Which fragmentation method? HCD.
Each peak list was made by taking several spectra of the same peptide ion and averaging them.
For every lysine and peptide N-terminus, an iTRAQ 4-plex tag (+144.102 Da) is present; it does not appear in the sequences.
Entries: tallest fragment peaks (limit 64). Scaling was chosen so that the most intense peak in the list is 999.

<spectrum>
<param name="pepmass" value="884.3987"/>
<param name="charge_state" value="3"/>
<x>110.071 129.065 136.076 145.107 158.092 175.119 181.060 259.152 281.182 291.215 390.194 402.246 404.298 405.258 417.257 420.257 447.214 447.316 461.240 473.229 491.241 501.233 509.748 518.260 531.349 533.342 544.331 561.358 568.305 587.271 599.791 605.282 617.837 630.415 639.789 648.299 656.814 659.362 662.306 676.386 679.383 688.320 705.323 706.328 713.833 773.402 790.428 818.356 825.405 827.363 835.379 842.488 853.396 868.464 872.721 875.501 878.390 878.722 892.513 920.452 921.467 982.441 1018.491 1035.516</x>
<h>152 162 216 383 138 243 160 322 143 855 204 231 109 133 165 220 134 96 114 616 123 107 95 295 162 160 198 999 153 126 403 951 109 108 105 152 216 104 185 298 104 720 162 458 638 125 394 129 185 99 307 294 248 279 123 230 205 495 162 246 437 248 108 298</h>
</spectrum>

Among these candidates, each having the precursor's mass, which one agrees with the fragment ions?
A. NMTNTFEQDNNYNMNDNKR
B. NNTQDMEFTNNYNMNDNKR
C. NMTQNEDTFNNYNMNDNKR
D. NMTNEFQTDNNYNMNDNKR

(A)
Matching the b and y ions to the spectrum gives 21 for A, 14 for B, 16 for C and 17 for D.

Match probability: 99%
Labelled peaks:
175.119 y_1
447.316 y_2
561.358 y_3
281.182 y_3^2
676.386 y_4
790.428 y_5
921.467 y_6
461.240 y_6^2
1035.516 y_7
518.260 y_7^2
599.791 y_8^2
656.814 y_9^2
713.833 y_10^2
835.379 y_12^2
259.152 b_1
390.194 b_2
491.241 b_3
605.282 b_4
706.328 b_5
853.396 b_6
982.441 b_7
158.092 y_1-NH3
544.331 y_3-NH3
659.362 y_4-NH3
773.402 y_5-NH3
1018.491 y_7-NH3
509.748 y_7-NH3^2
648.299 y_9-NH3^2
705.323 y_10-NH3^2
473.229 b_3-H2O
587.271 b_4-H2O
688.320 b_5-H2O
825.405 a_6
878.390 precursor-H2O^3
878.722 precursor-NH3^3
136.076 imm(Y)
145.107 cleaved tag